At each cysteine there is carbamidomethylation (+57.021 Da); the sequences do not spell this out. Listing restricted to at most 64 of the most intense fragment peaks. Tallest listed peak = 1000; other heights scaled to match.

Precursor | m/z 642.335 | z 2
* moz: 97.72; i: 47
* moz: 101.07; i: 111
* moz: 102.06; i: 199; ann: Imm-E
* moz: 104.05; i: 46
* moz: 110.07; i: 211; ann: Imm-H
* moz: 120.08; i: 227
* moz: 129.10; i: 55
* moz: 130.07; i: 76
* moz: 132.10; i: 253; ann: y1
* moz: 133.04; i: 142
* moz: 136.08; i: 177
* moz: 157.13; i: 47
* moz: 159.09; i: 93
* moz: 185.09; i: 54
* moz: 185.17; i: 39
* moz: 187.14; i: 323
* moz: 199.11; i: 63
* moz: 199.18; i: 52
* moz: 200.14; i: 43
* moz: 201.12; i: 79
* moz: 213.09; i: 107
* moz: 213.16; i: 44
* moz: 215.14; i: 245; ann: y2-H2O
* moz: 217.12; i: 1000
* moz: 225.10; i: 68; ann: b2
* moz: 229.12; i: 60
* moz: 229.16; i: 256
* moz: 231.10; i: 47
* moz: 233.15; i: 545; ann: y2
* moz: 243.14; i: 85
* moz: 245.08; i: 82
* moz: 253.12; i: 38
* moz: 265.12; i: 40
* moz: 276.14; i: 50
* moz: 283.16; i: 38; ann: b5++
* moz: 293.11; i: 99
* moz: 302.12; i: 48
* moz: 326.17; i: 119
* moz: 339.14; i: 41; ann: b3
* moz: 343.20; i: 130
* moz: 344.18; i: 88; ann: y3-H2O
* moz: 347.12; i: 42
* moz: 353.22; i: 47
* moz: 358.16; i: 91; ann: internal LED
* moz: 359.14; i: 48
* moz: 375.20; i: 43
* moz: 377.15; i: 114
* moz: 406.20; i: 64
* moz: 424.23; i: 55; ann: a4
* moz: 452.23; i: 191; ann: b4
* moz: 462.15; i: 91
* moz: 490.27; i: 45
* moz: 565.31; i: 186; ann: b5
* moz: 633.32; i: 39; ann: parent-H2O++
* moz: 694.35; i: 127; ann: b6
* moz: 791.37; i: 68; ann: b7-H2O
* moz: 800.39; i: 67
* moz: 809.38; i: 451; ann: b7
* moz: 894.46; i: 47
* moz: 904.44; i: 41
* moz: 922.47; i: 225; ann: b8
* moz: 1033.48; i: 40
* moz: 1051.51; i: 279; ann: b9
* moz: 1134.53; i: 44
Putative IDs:
1. HSNILEDLETL, probability 99%
PTMs: none
Chemical formula: C55H90N14O21
Theoretical neutral mass: 1282.6405 Da
Intensity explained: 42%
Cleavages seen: 9 of 10
Peptide ends: one end was not made by the enzyme

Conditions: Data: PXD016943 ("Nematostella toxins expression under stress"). The biological material was derived from Nematostella vectensis. Cleaved with trypsin. Fragmentation was carried out by HCD, with Q Exactive as the instrument.